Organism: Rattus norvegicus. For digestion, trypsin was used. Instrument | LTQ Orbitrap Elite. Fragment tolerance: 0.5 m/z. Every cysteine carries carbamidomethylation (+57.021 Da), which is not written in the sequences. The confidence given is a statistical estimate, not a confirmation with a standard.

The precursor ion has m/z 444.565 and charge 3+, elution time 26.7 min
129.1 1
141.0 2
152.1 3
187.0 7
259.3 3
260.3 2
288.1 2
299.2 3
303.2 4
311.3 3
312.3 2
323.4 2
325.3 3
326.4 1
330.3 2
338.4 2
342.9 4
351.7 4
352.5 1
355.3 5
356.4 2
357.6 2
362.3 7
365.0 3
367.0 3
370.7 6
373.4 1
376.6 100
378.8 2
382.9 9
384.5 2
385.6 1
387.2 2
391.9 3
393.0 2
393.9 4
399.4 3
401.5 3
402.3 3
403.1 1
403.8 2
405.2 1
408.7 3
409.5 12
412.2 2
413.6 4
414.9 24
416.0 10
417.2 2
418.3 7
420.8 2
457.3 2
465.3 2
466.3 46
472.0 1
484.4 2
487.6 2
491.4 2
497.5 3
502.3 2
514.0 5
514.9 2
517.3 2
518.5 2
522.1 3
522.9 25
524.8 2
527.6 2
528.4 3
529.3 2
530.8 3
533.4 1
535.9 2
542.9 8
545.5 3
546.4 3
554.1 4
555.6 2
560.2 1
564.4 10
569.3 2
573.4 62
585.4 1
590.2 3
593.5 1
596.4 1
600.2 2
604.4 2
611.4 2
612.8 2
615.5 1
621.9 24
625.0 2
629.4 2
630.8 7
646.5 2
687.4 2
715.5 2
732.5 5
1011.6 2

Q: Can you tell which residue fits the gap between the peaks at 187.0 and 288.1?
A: Measured gap 101.1 versus residue mass 101.0: a match to threonine (T).

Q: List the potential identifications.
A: ADTLTPSEVDRK [firm, 99%]

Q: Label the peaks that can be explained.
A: y2 = 303.2; y3 = 418.3; y4 = 517.3; y5 = 646.5; y8^2 = 466.3; y9^2 = 522.9; y10^2 = 573.4; y10^3 = 382.9; y11^2 = 630.8; b2 = 187.0; b3 = 288.1; y10-H2O^2 = 564.4; y10-H2O^3 = 376.6; y11-H2O^2 = 621.9